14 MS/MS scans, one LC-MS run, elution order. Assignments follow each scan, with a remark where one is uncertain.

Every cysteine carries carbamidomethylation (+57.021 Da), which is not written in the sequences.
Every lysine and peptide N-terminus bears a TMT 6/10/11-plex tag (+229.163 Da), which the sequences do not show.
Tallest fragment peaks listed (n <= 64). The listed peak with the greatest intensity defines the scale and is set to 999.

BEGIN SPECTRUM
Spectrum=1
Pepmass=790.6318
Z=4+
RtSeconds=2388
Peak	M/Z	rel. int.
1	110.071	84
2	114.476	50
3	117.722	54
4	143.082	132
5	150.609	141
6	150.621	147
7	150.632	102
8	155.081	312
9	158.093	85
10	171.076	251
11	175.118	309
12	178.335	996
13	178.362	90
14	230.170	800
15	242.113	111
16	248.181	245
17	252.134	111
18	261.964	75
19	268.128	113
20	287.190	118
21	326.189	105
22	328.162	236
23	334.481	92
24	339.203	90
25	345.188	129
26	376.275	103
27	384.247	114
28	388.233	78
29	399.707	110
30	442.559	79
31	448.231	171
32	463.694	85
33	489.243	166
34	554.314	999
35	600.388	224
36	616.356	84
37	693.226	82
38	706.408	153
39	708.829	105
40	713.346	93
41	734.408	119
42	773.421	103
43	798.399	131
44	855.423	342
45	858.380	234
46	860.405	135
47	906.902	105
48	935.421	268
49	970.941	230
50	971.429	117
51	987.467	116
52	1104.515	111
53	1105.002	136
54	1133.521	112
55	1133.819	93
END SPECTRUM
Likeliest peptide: GPP(+15.99)GPM(+15.99)GPPGLAGPP(+15.99)GESGREGAP(+15.99)GAEGSP(+15.99)GR
Match probability: 0.30
Alternative assignments: GPP(+15.99)GP(+15.99)MGPPGLAGPP(+15.99)GESGREGAP(+15.99)GAEGSP(+15.99)GR, 0.10
Observed mass: 3158.498 Da
Marked peaks, taking the likeliest candidate:
b4: 554.314
tag ion: 230.170
b7: 855.423
y1: 175.118
y20^2+: 935.421
y3-NH3: 328.162
y18^2+: 858.380
y21^2+: 970.941
y5: 489.243
b6: 798.399
y3: 345.188
b6-CH4SO: 734.408
b1: 287.190
y11: 987.467
b2: 384.247
internal PP(+15.99)G: 268.128
internal GPP: 252.134
y24^2+: 1104.515
internal GAP(+15.99): 242.113
y19^2+: 906.902
y15^2+: 708.829
internal PGLA: 339.203
y1-NH3: 158.093

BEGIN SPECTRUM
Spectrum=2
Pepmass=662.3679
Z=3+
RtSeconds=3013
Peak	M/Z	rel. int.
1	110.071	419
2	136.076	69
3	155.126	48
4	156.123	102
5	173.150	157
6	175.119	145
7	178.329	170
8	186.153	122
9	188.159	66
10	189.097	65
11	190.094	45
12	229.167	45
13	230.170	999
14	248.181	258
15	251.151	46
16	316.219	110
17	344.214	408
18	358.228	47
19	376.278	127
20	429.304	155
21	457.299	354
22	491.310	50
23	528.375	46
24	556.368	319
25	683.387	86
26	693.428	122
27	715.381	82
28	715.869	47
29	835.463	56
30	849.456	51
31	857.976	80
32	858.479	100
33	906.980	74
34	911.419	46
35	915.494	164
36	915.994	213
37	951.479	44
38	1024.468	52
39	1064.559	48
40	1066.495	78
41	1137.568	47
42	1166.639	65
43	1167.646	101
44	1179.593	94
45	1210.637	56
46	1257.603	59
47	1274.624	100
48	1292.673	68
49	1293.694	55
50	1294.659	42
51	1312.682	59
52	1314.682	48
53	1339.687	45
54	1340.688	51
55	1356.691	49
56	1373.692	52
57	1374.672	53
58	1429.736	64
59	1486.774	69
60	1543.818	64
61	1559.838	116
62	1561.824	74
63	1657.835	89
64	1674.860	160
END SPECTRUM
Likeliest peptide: NLVHIITHGEEKD plus a sodium ion in place of a proton (+21.982 Da), site not determined
Match probability: 0.90
Protein: Myosin regulatory light chain 2, ventricular/cardiac muscle isoform (MYL2, P10916); Observed mass: 1984.082 Da
Marked peaks:
tag ion: 230.170
imm. H: 110.071
b1: 344.214
b2: 457.299
b3: 556.368
a2: 429.304
b4: 693.428
a1: 316.219
y8: 1179.593
b10^2+: 683.387
y10^2+: 715.381
y7: 1066.495
y9: 1292.673
y10: 1429.736
y2: 491.310
a3: 528.375

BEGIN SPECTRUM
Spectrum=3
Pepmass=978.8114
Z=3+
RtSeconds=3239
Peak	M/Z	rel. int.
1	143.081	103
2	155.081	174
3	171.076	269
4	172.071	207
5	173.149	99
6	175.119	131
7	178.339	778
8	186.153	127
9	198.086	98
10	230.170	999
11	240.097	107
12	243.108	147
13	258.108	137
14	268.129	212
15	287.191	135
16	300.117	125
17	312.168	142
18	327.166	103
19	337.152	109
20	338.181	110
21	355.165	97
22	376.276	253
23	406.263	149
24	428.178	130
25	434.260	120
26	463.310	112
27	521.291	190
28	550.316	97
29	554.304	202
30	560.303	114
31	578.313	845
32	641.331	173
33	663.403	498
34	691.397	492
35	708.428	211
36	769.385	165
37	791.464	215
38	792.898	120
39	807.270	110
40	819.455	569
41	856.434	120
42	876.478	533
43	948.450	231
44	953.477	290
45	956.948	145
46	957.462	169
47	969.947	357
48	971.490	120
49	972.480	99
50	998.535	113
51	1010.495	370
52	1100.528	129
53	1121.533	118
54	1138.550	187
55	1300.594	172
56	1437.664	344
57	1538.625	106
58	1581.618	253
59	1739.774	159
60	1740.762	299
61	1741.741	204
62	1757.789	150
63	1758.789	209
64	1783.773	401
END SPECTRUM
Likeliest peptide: GFSGLQGPP(+15.99)GPP(+15.99)GSP(+15.99)GEQGPSGASGPAGPR
Match probability: 0.55
Observed mass: 2933.412 Da
Marked peaks:
tag ion: 230.170
b4: 578.313
b6: 819.455
b7: 876.478
a5: 663.403
b5: 691.397
y12: 1010.495
y16: 1437.664
y11: 953.477
a6: 791.464
internal GPP(+15.99): 268.129
y6: 554.304
b3: 521.291
y13: 1138.550
y7: 641.331
y9: 769.385
a2: 406.263
y3-NH3: 312.168
internal P(+15.99)GS: 258.108
b1: 287.191
y1: 175.119
internal P(+15.99)GEQ: 428.178
internal P(+15.99)GE: 300.117
y10: 856.434
b2: 434.260
y13-NH3: 1121.533
b4-H2O: 560.303
internal P(+15.99)GS-H2O: 240.097
a4: 550.316

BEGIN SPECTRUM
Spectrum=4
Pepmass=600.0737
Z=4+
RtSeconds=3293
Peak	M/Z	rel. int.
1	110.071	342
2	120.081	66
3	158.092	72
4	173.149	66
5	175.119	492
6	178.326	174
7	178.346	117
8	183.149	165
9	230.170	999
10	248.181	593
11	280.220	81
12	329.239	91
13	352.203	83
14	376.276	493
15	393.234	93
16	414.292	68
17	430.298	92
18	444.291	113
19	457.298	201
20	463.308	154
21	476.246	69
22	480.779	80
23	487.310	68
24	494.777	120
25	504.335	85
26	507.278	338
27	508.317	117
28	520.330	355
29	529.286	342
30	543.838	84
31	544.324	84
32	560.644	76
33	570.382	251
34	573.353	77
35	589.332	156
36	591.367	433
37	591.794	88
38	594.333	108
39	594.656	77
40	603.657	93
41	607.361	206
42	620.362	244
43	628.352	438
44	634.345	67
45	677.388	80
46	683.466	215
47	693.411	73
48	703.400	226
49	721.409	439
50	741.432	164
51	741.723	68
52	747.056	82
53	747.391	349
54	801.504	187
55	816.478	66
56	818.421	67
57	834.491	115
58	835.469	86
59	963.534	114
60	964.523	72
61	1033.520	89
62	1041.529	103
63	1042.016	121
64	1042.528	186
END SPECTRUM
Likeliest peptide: KATQQAEQLSNELATER, carrying a sodium ion in place of a proton (+21.982 Da) at an undetermined site
Match probability: 0.40
Observed mass: 2396.266 Da
Marked peaks:
tag ion: 230.170
y1: 175.119
y5: 589.332
b5^2+: 508.317
b4^2+: 444.291
b6^2+: 543.838
y1-NH3: 158.092
y4: 476.246

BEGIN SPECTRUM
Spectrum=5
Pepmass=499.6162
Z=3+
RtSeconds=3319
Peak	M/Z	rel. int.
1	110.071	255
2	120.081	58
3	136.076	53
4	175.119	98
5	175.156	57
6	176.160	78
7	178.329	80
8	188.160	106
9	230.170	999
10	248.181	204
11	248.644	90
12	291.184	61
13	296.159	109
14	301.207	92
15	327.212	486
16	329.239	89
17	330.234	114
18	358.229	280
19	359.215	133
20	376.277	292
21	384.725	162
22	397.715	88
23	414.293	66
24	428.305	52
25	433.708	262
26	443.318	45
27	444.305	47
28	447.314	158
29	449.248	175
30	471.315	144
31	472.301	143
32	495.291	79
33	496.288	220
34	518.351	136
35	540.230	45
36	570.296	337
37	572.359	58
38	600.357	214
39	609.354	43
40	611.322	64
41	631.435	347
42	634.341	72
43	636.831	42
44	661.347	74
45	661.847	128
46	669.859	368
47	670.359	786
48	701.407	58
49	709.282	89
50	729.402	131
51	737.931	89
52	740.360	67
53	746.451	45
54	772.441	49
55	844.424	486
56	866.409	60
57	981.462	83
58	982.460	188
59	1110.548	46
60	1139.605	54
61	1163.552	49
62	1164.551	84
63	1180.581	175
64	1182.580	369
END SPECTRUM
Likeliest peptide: QLEEDIAAK plus a sodium ion in place of a proton (+21.982 Da), site not determined
Match probability: 0.90
Protein: Isoform 6 of Tropomyosin alpha-1 chain (TPM1, P09493-6); Observed mass: 1495.827 Da
Marked peaks:
tag ion: 230.170
y4: 631.435
y1: 376.277
b1: 358.229
b3: 600.357
y6^2+: 449.248
y5^2+: 384.725
y2: 447.314
b2: 471.315
y3: 518.351
b4: 729.402
a1: 330.234
b5: 866.409
a3: 572.359
a4: 701.407
y8: 1139.605
a2: 443.318

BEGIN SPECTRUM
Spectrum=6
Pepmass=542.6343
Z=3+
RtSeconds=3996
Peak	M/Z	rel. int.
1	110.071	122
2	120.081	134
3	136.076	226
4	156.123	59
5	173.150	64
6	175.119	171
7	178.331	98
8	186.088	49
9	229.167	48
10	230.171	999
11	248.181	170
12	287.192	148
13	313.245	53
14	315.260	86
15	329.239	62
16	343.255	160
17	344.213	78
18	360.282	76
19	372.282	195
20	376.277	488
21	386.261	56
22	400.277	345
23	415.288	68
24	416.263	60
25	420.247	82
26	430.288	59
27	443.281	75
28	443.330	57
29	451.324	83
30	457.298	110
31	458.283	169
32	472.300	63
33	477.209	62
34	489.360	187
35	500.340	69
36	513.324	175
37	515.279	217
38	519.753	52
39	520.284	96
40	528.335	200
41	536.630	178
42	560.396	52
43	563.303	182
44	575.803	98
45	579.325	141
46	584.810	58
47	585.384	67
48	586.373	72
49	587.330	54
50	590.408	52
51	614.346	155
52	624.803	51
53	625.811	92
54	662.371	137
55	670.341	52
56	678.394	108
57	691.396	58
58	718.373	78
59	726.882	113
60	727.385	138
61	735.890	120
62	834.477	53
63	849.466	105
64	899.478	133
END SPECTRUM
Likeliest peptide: VEEQDREIK plus a sodium ion in place of a proton (+21.982 Da), site not determined
Match probability: 0.90
Protein: Collagen alpha-1(XIV) chain (COL14A1, Q05707); Observed mass: 1624.881 Da
Marked peaks:
tag ion: 230.171
y1: 376.277
y2: 489.360
parent-H2O^3+: 536.630
b2: 458.283
y7-H2O^2+: 575.803
y6^2+: 520.284
b8^2+: 625.811
b1: 329.239
a2: 430.288
y7^2+: 584.810
b3: 587.330

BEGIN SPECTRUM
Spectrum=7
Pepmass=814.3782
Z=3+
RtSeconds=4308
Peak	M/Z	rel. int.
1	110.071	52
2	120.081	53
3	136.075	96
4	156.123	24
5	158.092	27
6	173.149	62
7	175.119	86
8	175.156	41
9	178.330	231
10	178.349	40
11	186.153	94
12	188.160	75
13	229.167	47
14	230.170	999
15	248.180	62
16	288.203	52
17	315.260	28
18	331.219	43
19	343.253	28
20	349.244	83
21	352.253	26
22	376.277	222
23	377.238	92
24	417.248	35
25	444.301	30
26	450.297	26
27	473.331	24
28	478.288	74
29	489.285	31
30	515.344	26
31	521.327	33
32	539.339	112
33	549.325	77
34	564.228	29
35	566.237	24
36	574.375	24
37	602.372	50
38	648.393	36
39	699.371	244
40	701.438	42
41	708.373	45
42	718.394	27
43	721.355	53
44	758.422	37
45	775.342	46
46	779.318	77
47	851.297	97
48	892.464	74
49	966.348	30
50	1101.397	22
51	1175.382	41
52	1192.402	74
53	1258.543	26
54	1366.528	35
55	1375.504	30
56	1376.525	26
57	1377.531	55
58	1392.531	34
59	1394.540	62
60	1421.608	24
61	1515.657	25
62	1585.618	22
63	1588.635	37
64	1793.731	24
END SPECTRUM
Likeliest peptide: FTAVEDQYYCVDCYK and a sodium ion in place of a proton (+21.982 Da), position not fixed by the fragments
Match probability: 0.90
Protein: Four and a half LIM domains protein 1 (FHL1, Q13642); Observed mass: 2440.113 Da
Marked peaks:
tag ion: 230.170
y3: 699.371
y1: 376.277
y2: 539.339
imm. Y: 136.075
b1: 377.238
a1: 349.244
b3: 549.325
b2: 478.288
b6: 892.464
imm. F: 120.081
y9^2+: 775.342
b4: 648.393
a3: 521.327
y7: 1258.543
a2: 450.297
y8: 1421.608
y11: 1793.731

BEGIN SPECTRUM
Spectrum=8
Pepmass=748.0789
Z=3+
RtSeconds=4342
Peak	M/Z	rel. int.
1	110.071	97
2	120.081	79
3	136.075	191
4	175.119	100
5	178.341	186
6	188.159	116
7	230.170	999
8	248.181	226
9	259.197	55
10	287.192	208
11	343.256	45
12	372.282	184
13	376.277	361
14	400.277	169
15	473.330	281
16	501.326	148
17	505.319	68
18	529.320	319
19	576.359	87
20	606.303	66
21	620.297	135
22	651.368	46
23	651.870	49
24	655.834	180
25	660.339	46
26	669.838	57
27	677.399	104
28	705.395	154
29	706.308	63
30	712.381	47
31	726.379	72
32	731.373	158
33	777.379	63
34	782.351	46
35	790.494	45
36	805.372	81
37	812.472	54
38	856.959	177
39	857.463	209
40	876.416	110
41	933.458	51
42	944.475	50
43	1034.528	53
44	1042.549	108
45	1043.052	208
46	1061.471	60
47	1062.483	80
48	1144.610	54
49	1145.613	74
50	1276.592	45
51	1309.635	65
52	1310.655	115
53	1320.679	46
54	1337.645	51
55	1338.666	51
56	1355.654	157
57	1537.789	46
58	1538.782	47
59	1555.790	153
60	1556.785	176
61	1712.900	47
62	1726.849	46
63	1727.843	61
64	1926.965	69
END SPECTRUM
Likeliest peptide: IEGEMQ(+0.98)VPDVDIRGPK
Match probability: 0.30
Alternative assignments: IEGEMQVPDVDIRGPK at M+1, 0.05
Observed mass: 2241.215 Da
Marked peaks, taking the likeliest candidate:
tag ion: 230.170
y1: 376.277
b3: 529.320
y2: 473.330
y13^2+: 857.463
b13^2+: 856.959
b12: 1556.785
y5^2+: 400.277
a3: 501.326
b10-H2O: 1310.655
b13: 1712.900
b12-H2O: 1538.782
b1: 343.256

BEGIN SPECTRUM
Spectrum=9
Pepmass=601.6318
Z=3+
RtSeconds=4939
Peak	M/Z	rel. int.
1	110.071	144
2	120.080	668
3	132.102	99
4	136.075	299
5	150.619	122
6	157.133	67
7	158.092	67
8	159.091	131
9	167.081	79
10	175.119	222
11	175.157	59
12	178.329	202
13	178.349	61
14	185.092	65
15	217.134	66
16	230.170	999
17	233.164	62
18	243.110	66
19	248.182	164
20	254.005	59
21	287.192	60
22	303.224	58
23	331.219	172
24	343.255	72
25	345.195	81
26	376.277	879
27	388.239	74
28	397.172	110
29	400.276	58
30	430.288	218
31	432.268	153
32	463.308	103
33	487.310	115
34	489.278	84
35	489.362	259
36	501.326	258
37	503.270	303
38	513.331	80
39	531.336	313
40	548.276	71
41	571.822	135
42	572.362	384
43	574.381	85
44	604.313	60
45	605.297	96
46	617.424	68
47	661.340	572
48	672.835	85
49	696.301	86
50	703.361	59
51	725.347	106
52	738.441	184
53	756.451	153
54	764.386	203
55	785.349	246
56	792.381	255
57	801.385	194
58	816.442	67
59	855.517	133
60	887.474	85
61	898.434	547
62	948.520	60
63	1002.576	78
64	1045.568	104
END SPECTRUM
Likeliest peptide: TGDTGMLPANYVEAI with a sodium ion in place of a proton (+21.982 Da) (unlocalised)
Match probability: 0.90
Protein: LIM and SH3 domain protein 1 (LASP1, Q14847); Observed mass: 1801.874 Da
Marked peaks:
tag ion: 230.170
b5: 661.340
y8: 898.434
b3: 503.270
imm. Y: 136.075
b6: 792.381
a6: 764.386
y7: 801.385
b1: 331.219
y1: 132.102
internal PANYVE(+21.98): 696.301
b2: 388.239
b4: 604.313
a1: 303.224

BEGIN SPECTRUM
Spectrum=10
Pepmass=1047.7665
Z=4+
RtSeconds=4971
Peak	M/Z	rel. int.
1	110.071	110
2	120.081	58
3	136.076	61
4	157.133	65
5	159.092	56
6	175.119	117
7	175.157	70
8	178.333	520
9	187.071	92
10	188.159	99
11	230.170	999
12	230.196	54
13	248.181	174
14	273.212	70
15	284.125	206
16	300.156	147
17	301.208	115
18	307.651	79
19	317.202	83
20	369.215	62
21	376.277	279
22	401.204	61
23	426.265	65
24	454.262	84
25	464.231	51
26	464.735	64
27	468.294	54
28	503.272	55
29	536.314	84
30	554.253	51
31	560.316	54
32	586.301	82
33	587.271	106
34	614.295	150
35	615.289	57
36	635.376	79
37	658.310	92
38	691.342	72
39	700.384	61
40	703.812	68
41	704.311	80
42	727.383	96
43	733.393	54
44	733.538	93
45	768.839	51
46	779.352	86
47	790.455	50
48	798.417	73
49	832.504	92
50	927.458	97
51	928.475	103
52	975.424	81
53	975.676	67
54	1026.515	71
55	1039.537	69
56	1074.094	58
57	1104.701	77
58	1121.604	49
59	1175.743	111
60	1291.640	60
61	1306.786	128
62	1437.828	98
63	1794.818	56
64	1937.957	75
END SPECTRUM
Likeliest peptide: SHCIAEVENDEMPADLPSLAADFVESKDVCK + an aluminium ion in place of three protons (+23.958 Da) (site open)
Match probability: 0.40
Observed mass: 4187.037 Da
Marked peaks:
tag ion: 230.170
y1: 376.277
internal PAD: 284.125
b3: 614.295
internal AEV: 300.156
imm. H: 110.071
b6: 927.458
b4: 727.383
y2: 536.314
b2: 454.262
b1: 317.202
a3: 586.301
b3^2+: 307.651
y3: 635.376
b5: 798.417
b7: 1026.515
a2: 426.265
internal PSLA: 369.215
imm. F: 120.081
b14-H2O: 1794.818
b6^2+: 464.231

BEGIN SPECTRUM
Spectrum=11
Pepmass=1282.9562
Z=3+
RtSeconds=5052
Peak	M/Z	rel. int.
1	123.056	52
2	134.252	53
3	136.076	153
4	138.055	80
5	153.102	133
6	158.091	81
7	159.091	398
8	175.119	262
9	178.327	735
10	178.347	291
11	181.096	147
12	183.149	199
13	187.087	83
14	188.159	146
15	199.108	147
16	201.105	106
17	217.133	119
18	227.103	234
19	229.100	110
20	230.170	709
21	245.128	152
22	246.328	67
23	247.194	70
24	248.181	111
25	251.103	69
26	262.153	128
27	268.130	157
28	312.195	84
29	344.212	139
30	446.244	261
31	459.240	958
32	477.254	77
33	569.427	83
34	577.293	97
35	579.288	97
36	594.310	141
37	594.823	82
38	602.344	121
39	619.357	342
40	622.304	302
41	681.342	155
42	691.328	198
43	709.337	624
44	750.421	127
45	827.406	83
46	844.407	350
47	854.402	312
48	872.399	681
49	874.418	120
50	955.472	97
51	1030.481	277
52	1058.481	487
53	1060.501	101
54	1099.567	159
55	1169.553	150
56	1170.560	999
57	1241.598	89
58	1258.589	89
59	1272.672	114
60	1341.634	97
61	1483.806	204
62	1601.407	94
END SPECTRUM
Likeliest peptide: NDYSYWLSTPEPM(+15.99)PMSMAPITGENIRPFISR at M+1
Match probability: 0.20
Alternative assignments: NDYSYWLSTPEPMPM(+15.99)SMAPITGENIRPFISR at M+1, 0.20; NDYSYWLSTPEPMPMSM(+15.99)APITGENIRPFISR at M+1, 0.15; NDYSYWLSTP(+15.99)EPMPMSMAPITGENIRPFISR at M+1, 0.10
Observed mass: 3845.847 Da (M+1 peak)
Marked peaks, taking the likeliest candidate:
b2: 459.240
tag ion: 230.170
b5: 872.399
b4: 709.337
b6: 1058.481
imm. W: 159.091
a5: 844.407
y5: 619.357
b3: 622.304
a6: 1030.481
y1: 175.119
internal PE: 227.103
b4-H2O: 691.328
a4: 681.342
imm. Y: 136.076
internal PF: 245.128
internal TP-H2O: 181.096
internal TP: 199.108
a3: 594.310
b1: 344.212
y2: 262.153
y13^2+: 750.421
internal PF-CO: 217.133
y11-NH3: 1272.672
internal PM: 229.100
internal PM-CO: 201.105
b9-H2O: 1341.634
b8: 1258.589
internal PIT: 312.195
y10^2+: 594.823
y1-NH3: 158.091
internal YS: 251.103

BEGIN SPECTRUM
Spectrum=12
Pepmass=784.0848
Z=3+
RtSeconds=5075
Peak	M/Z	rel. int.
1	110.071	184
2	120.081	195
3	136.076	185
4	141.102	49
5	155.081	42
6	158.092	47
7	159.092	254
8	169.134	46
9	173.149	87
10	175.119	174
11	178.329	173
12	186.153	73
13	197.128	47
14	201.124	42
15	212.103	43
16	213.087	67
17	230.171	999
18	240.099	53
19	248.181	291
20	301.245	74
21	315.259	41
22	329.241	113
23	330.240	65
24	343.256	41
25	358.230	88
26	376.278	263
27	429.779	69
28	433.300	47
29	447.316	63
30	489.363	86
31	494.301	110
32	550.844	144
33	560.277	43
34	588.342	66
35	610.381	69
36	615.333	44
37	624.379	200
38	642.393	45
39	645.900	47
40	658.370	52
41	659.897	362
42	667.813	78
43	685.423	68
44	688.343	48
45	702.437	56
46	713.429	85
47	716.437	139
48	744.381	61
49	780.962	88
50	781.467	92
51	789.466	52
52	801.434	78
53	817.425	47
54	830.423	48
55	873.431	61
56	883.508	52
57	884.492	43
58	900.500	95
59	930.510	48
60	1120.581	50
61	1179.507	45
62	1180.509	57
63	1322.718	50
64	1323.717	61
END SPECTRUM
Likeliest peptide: QQEEEPQVDVWELLK + a sodium ion in place of a proton (+21.982 Da) (site open)
Match probability: 0.40
Observed mass: 2349.233 Da
Marked peaks:
tag ion: 230.171
y1: 376.278
imm. W: 159.092
b1: 358.230
y2: 489.363
a1: 330.240
b4: 744.381
b3: 615.333

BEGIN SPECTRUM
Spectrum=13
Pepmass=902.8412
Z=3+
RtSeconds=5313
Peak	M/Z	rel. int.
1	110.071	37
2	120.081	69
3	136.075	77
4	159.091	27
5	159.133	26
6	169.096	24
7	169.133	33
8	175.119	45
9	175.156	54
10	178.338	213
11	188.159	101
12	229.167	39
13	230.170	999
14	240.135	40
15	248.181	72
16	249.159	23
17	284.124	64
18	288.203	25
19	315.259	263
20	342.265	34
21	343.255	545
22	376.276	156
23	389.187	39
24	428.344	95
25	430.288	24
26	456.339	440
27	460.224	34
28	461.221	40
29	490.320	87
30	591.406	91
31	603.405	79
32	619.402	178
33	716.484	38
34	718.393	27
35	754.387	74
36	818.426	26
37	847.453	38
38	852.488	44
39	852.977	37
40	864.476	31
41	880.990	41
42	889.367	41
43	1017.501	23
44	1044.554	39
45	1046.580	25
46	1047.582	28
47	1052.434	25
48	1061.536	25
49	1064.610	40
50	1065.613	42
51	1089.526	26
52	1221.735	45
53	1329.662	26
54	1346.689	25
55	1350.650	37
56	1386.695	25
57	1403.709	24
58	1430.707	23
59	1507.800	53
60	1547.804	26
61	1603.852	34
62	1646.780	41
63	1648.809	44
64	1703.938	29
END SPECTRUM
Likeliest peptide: LLYPADTPVGNDQLLEILNK and a sodium ion in place of a proton (+21.982 Da), position not fixed by the fragments
Match probability: 0.40
Observed mass: 2705.502 Da
Marked peaks:
tag ion: 230.170
b1: 343.255
b2: 456.339
a1: 315.259
b3: 619.402
y1: 376.276
a2: 428.344
a3: 591.406
y2: 490.320
y3: 603.405
imm. Y: 136.075
internal PAD: 284.124
y13^2+: 852.488
y17^2+: 1044.554
y4: 716.484
y13: 1703.938
internal PA: 169.096

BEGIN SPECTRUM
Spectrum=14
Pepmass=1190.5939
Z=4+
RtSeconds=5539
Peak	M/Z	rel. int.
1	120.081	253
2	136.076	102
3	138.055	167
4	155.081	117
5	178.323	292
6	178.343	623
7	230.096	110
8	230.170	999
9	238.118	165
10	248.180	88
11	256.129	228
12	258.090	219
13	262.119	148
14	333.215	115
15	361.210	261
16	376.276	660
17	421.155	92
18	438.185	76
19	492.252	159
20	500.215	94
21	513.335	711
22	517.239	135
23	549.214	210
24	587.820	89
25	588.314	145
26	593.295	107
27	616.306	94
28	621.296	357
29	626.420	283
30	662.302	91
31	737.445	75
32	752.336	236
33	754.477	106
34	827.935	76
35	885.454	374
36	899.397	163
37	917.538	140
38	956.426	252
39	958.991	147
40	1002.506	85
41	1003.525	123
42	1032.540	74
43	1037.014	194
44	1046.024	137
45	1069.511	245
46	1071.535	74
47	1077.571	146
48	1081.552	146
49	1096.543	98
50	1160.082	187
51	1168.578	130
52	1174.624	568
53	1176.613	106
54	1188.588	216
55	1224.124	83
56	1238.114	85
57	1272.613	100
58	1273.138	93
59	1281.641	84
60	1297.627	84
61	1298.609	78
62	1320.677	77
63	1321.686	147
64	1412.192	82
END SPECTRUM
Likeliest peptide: MMEMFGLVEKDFSSVEGVSMEPGTFNVFPCYQLHK at M+1
Match probability: 0.95
Explained intensity: 79%; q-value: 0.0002; Protein: Collagen alpha-1(XIV) chain (COL14A1, Q05707); Observed mass: 4758.346 Da (M+1 peak); Order not fixed by the main ion series: V15-E16, M20-V27
Marked peaks:
tag ion: 230.170
y2: 513.335
y1: 376.276
y7: 1174.624
b11^2+: 885.454
b3: 621.296
y3: 626.420
b1: 361.210
imm. F: 120.081
b6: 956.426
b7: 1069.511
b4: 752.336
internal PGT: 256.129
internal PC: 258.090
b17^2+: 1188.588
internal PCYQ: 549.214
b14-H2O^2+: 1037.014
b16^2+: 1160.082
internal PGT-H2O: 238.118
b5: 899.397
b2: 492.252
internal FN: 262.119
y8: 1321.686
b12^2+: 958.991
y6: 1077.571
y5: 917.538
b14^2+: 1046.024
internal PGTFN: 517.239
b8: 1168.578
internal PG: 155.081
a1: 333.215
internal PC-CO: 230.096
a3: 593.295
y4: 754.477
imm. Y: 136.076
internal PGTFNV: 616.306
b19-NH3^2+: 1273.138
internal PCY: 421.155
internal PCYQL: 662.302
y7^2+: 587.820
b13^2+: 1002.506
b18^2+: 1238.114
b19^2+: 1281.641
b9: 1297.627
b10^2+: 827.935
y4-NH3: 737.445

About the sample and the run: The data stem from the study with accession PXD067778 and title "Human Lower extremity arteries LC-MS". Derived from Homo sapiens. Lower extremity artery tissue from amputations; proteins digested and TMT6-labelled, pooled, analysed by LC-MS/MS on a TripleTOF 5600 with a 95 min gradient, two repeat injections. The peptides come from proteins digested with trypsin. Spectra were recorded on TripleTOF 5600 using HCD fragmentation.